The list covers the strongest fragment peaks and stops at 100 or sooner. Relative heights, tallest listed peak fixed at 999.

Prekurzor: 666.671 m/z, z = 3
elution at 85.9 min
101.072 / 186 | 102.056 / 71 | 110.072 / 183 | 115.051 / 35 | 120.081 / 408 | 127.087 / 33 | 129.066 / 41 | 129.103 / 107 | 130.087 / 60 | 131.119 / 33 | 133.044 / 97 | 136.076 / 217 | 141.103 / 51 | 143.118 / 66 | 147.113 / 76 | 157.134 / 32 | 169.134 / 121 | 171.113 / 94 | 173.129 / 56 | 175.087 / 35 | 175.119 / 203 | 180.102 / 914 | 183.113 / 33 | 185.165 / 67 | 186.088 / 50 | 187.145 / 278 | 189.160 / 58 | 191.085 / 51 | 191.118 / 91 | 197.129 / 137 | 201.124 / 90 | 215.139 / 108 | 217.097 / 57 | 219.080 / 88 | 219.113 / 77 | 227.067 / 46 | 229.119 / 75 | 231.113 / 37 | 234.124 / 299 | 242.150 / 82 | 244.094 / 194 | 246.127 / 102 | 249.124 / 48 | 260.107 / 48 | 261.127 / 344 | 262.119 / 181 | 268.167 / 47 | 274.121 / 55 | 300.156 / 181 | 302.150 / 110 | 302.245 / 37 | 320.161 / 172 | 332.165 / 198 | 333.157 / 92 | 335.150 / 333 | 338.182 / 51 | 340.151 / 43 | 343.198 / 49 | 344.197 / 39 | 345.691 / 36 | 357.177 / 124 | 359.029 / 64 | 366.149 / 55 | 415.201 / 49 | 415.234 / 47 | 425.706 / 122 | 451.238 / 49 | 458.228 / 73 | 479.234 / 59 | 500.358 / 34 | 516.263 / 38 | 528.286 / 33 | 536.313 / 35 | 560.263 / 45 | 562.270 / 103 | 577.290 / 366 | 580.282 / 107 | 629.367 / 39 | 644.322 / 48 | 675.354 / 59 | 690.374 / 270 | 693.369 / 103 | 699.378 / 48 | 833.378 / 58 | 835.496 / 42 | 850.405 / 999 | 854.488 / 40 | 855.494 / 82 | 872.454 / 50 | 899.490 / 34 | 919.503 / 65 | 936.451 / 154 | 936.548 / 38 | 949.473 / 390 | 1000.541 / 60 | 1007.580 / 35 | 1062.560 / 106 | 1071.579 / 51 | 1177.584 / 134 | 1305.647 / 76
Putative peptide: LM[+15.9949]AFTLQDLVC[+57.0215]LK[+114.0429]C[+57.0215]R - 99%
PTMs: oxidation on M2, carbamidomethylation on C11, a diglycine remnant of ubiquitin on K13 and carbamidomethylation on C14; Elemental formula: C85H144N24O25S3; Explained intensity: 64%; Protein: DNA polymerase epsilon catalytic subunit A (POLE, Q07864); Position in protein: 2211-2225; Protein's organism: Homo sapiens
Annotated peaks:
175.119  y1
335.150  y2
577.290  y3
690.374  y4
345.691  y4^2+
850.405  y5
425.706  y5^2+
949.473  y6
1062.560  y7
1177.584  y8
1305.647  y9
261.127  b2
332.165  b3
479.234  b4
580.282  b5
693.369  b6
936.451  b8
560.263  y3-NH3
833.378  y5-NH3
644.322  y9-H2O^2+
197.129  b2-CH4SO
268.167  b3-CH4SO
415.234  b4-CH4SO
562.270  b5-H2O
629.367  b6-CH4SO
675.354  b6-H2O
872.454  b8-CH4SO
451.238  a4
187.145  internal-TL-CO
191.085  internal-M[+15.9949]A-CO
191.118  internal-AF-CO
201.124  internal-DL-CO
215.139  internal-TL
219.080  internal-M[+15.9949]A
219.113  internal-AF
229.119  internal-DL
231.113  internal-FT-H2O
242.150  internal-LQ
244.094  internal-QD
246.127  internal-C[+57.0215]L-CO
249.124  internal-FT
260.107  internal-VC[+57.0215]
274.121  internal-C[+57.0215]L
302.150  internal-AFT-H2O
320.161  internal-AFT
343.198  internal-TLQ
357.177  internal-LQD
366.149  internal-M[+15.9949]AF
458.228  internal-TLQD
516.263  internal-C[+57.0215]LK[+114.0429]
101.072  imm Q
120.081  imm F
133.044  imm C(cam)

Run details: Taxonomy: Homo sapiens. The sample: strain: U2OS; material: cells; treatment: MG132 (proteasome inhibitor); dose: 10 µM; time: 4 h; medium: DMEM with 10% fetal bovine serum; extract: diGly (K-ε-GG) antibody enrichment; fraction: pool P2. Proteins were cut into peptides with trypsin. Mass spectrometer Q Exactive, fragmentation HCD.